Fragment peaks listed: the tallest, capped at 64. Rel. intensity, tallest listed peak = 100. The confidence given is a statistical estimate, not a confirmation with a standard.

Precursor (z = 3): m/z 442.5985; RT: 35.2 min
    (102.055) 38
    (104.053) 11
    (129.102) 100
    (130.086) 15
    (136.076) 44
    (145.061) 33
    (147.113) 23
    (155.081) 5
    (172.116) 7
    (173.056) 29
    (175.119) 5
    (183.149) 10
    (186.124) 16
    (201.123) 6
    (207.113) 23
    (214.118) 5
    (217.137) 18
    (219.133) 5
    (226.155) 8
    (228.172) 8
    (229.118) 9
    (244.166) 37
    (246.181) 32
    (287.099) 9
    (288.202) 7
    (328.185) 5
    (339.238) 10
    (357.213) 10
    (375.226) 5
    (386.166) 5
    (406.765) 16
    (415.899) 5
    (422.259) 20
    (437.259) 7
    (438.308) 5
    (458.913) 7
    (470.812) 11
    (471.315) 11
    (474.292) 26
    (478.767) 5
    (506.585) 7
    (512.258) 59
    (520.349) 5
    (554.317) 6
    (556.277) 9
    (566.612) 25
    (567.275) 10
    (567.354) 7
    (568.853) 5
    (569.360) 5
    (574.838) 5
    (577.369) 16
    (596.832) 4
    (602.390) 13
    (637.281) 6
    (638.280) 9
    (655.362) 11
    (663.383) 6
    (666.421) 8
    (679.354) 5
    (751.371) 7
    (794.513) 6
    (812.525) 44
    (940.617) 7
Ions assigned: 102.055 is imm E, 129.102 is y1-H2O, 130.086 is y1-NH3, 145.061 is a1, 147.113 is y1, 173.056 is b1, 228.172 is y2-H2O, 246.181 is y2, 287.099 is b2, 328.185 is VEV internal, 339.238 is KPI internal, 357.213 is y3-H2O, 375.226 is y3, 386.166 is b3, 406.765 is y7²⁺, 438.308 is VKPI internal, 470.812 is y8²⁺, 471.315 is y8²⁺ M+1, 474.292 is y4, 520.349 is y9²⁺, 567.354 is PIKVE internal, 568.853 is y10-NH3²⁺, 569.360 is y10-NH3²⁺ M+1, 577.369 is y10²⁺, 602.390 is y5, 666.421 is PIKVEV internal, 794.513 is y7-H2O, 812.525 is y7, 940.617 is y8
Call: (+43.01)-ENVKPIKVEVK 99%
Modified residues: carbamylation on the N-terminus | Molecular formula: C59H104N16O18 | Protein match: Remodeling and spacing factor 1 (RSF1, Q96T23) | Location: 317-327 | Protein's organism: Homo sapiens | Neutral mass: 1324.774 Da | Order not fixed by the main ion series: P5-I6

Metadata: Species of origin: Homo sapiens. Peptides were produced with trypsin as the protease. The fragmentation method was HCD.